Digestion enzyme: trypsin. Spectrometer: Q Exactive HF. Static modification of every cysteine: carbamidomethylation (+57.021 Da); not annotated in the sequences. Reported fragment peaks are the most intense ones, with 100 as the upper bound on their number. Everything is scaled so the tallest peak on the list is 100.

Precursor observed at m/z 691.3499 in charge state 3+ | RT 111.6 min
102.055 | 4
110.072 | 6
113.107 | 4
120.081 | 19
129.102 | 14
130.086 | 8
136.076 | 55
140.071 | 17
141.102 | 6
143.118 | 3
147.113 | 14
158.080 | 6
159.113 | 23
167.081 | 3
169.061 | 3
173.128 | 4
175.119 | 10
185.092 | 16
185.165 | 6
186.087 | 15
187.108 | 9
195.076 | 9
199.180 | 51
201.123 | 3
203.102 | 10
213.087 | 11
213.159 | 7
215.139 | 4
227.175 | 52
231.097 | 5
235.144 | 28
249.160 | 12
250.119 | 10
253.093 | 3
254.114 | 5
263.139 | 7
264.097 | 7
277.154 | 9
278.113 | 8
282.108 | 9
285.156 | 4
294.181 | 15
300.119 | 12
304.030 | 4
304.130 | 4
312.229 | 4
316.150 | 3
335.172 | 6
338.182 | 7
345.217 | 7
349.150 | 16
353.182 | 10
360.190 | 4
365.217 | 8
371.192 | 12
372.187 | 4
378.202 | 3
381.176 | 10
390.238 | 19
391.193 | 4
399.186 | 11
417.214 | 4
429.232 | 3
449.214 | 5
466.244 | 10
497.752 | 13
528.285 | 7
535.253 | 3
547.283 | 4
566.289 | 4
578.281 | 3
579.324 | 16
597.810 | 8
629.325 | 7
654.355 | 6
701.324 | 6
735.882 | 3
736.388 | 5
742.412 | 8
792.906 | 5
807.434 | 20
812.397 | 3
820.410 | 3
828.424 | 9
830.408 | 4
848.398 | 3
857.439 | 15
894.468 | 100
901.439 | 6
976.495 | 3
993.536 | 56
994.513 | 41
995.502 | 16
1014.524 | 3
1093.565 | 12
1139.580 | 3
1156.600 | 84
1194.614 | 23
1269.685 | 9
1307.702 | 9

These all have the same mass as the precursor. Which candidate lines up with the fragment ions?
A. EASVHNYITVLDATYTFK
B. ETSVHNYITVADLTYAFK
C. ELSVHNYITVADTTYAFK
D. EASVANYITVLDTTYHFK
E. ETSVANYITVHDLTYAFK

E fits best.

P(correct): 0.99
What each peak is: 102.06 = a1; 110.07 = H immonium; 120.08 = F immonium; 129.10 = y1-H2O; 130.09 = y1-NH3; 136.08 = Y immonium; 147.11 = y1; 203.10 = a2; 213.09 = b2-H2O; 231.10 = b2; 277.15 = y2-NH3; 285.16 = int. VAN; 294.18 = y2; 300.12 = b3-H2O; 349.15 = int. ANY; 360.19 = int. YIT-H2O; 365.22 = y3; 372.19 = int. SVAN; 378.20 = int. YIT; 399.19 = b4-H2O; 497.75 = y8++; 528.29 = y4; 547.28 = y9++; 597.81 = y10++; 629.33 = y5; 654.36 = y11++; 735.88 = y12++; 736.39 = y12++ isotope; 742.41 = y6; 792.91 = y13++; 828.42 = y14++; 857.44 = y7; 976.50 = y8-H2O; 1093.57 = y9; 1194.61 = y10; 1307.70 = y11
Another precursor seems to contribute: ILYVSDIIQYR/2 at m/z 691.89, with 175.12 = y1; 227.18 = b2; 338.18 = y2; 390.24 = b3; 466.24 = y3; 579.32 = y4; 807.43 = y6; 894.47 = y7; 993.54 = y8; 1156.60 = y9; 1269.69 = y10